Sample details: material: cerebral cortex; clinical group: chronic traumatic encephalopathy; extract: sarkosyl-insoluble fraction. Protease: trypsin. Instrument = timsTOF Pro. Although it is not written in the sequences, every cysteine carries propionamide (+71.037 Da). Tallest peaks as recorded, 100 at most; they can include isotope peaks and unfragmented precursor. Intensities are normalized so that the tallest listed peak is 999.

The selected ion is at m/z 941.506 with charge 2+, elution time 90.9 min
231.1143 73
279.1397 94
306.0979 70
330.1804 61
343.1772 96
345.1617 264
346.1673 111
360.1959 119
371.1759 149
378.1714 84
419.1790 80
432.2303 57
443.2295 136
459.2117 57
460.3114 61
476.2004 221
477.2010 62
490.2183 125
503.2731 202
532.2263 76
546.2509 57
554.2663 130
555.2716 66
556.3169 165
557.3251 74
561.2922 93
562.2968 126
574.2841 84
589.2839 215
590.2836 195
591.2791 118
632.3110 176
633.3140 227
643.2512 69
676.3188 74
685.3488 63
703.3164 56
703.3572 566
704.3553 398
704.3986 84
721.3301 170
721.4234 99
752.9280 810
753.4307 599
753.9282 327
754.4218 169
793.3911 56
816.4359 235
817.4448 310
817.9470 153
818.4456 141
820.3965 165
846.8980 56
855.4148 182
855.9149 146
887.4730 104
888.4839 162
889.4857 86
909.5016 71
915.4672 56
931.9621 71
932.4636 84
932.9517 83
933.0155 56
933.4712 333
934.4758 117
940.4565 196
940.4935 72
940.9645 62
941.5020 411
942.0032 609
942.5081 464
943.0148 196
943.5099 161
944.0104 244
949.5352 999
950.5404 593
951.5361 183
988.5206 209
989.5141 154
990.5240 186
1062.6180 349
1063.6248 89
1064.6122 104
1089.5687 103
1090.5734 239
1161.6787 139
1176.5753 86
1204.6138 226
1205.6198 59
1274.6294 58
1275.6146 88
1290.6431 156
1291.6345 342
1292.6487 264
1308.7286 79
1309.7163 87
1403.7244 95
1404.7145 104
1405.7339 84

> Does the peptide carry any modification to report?
Yes, it has oxidation on M6.

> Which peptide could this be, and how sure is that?
FTEPVM[+15.9949]VLPSGTFLSLK
Est. probability: 99%
Other candidates: none in contention

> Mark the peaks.
460.3114: y4, 949.5352: y9, 1062.6180: y10, 1161.6787: y11, 1308.7286: y12, 704.3986: y13^2, 752.9280: y14^2, 817.4448: y15^2, 378.1714: b3, 574.2841: b5, 721.3301: b6, 820.3965: b7, 933.4712: b8, 1275.6146: b12, 231.1143: b2-18, 703.3164: b6-18, 915.4672: b8-18, 1404.7145: b13-18, 909.5016: prec-64^2, 941.5020: prec^2, 360.1959: internal M[+15.9949]VL, 443.2295: internal PVM[+15.9949]V, 556.3169: internal PVM[+15.9949]VL, 557.3251: internal PVM[+15.9949]VL isotope, 753.4307: y14^2 isotope, 753.9282: y14^2 2nd isotope, 817.9470: y15^2 isotope, 818.4456: y15^2 2nd isotope, 934.4758: b8 isotope, 942.0032: prec^2 isotope, 942.5081: prec^2 2nd isotope, 943.0148: prec^2 3rd isotope, 950.5404: y9 isotope, 951.5361: y9 2nd isotope, 1063.6248: y10 isotope
Probably mixed in: AVCMLSNTTAIAEAWAR [z=2] - 345.1617: b3, 476.2004: b4, 503.2731: y4, 589.2839: b5, 632.3110: y5, 676.3188: b6, 816.4359: y7, 887.4730: y8, 988.5206: y9, 1089.5687: y10, 1176.5753: b11, 1290.6431: y12, 1403.7244: y13